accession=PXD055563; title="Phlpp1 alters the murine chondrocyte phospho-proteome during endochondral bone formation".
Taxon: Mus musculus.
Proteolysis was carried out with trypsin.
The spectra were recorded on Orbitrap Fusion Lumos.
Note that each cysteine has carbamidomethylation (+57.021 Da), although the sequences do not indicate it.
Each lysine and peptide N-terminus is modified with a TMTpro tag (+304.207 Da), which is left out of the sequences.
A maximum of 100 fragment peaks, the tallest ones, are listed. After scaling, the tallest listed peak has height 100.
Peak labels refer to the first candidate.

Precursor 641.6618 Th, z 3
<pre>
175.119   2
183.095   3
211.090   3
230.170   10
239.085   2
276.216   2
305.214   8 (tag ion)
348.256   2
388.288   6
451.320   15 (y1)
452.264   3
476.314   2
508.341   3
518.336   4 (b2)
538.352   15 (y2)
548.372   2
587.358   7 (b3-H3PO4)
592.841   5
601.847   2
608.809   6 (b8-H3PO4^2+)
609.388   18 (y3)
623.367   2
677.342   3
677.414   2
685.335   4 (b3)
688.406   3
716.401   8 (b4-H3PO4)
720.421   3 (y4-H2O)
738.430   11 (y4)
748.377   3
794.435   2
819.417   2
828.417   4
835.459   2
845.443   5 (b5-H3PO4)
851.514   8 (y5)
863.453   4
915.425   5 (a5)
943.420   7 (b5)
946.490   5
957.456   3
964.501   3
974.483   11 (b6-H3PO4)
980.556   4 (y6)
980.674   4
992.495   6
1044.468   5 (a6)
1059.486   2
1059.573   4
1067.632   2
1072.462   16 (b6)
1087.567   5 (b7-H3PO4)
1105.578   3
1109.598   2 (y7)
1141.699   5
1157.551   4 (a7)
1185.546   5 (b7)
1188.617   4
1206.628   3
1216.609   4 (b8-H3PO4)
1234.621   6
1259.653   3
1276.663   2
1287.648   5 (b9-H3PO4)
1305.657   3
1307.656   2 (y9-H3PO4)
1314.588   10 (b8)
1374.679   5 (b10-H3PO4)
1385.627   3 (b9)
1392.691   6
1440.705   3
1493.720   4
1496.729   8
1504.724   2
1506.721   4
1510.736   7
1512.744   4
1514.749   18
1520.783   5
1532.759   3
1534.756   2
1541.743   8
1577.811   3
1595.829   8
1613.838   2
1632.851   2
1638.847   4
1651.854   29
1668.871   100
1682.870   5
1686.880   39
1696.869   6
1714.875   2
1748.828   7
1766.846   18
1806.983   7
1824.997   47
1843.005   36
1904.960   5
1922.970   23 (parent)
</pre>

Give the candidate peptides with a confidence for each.
* GRS(ph)EEELEASK [0.99]